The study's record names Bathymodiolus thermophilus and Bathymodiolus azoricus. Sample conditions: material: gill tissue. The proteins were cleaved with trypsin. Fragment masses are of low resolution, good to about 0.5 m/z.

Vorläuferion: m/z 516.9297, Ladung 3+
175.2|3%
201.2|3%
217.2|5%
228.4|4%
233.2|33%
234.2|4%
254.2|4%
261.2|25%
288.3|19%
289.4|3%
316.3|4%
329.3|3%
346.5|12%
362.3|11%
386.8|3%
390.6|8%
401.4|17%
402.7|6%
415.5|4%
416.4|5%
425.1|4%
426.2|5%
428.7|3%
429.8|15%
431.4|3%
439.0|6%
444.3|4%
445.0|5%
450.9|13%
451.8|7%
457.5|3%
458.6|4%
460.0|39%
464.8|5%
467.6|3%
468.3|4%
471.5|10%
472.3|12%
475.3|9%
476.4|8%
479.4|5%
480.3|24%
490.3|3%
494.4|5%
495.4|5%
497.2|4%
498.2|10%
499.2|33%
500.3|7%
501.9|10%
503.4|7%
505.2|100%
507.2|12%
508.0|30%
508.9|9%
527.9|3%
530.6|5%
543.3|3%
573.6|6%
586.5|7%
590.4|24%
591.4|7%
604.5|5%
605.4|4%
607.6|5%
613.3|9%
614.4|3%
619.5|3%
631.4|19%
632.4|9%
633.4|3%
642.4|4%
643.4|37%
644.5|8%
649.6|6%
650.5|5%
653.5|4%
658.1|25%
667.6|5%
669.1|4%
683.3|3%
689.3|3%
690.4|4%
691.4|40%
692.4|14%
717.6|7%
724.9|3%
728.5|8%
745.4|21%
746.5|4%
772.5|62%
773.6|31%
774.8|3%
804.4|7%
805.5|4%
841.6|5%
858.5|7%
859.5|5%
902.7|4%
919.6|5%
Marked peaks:
362.3: y4
475.3: y5
590.4: y6
691.4: y7
346.5: y7 2+
804.4: y8
460.0: y9 2+
217.2: b2
631.4: b6
745.4: b7
858.5: b8
429.8: b8 2+
480.3: b9 2+
450.9: y9-H2O 2+
613.3: b6-H2O
471.5: b9-H2O 2+
591.4: y6 M+1
614.4: b6-H2O M+1
632.4: b6 M+1
692.4: y7 M+1
746.5: b7 M+1
805.5: y8 M+1
Rank 1: TDTEAINLTDISAGK
P(correct): 0.99
Other contenders: none found
PTMs: none
Mass error: -0.4 ppm
Explained intensity: 29%
Backbone bonds with an ion: 7 of 14
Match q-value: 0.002